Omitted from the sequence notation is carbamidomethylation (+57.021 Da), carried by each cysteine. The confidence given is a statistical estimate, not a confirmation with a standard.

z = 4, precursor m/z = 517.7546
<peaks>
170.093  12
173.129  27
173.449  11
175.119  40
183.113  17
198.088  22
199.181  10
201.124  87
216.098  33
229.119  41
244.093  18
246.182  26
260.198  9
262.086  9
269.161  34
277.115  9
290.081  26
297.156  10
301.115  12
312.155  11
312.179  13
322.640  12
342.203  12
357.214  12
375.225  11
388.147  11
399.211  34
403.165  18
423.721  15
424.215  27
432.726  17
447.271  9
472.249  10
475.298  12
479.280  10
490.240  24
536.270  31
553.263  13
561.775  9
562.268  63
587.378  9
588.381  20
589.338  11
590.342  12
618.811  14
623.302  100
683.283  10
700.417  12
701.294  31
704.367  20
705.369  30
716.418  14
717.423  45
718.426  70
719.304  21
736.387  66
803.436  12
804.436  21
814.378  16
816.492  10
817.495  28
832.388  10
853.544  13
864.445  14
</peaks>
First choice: CEITGTGLISGN[+0.9840]QISHSHR
Confidence in the match: very high, 98%
Modifications: deamidation on N12; Precursor mass error: +4.3 ppm; Bond coverage: 13 of 18; Source protein: Large ribosomal subunit protein bL28 (rpmB, Q8RDR9); Location: 4-22; Neutral mass: 2066.989 Da
Annotation: y5 (623.302), int IS (201.124), y6 (736.387), y10++ (562.268), y1 (175.119), y3 (399.211), int GTG (216.098), b7-H2O (701.294), y4 (536.270), y7-NH3++ (424.215), int IS-CO (173.129), b2 (290.081), y8++ (490.240), int GTG-H2O (198.088), b7 (719.304), int N[+0.9840]Q (244.093), b3 (403.165), int IS-H2O (183.113), y7++ (432.726), b8-H2O (814.378), y7-H2O++ (423.721), y7 (864.445), y11++ (618.811), y2 (312.179), y10-H2O++ (553.263), int GN[+0.9840]Q (301.115), y5++ (312.155), int SGN[+0.9840]Q (388.147), b8 (832.388), a2 (262.086)

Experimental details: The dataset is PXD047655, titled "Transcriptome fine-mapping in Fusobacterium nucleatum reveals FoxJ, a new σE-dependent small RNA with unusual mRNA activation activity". The analysed material came from Fusobacterium nucleatum subsp. nucleatum ATCC 23726. Sample details: strain: ATCC 23726; material: cells; genome: NZ_CP028109.1. Digestion of the proteins employed trypsin. Instrument: Orbitrap Fusion, HCD.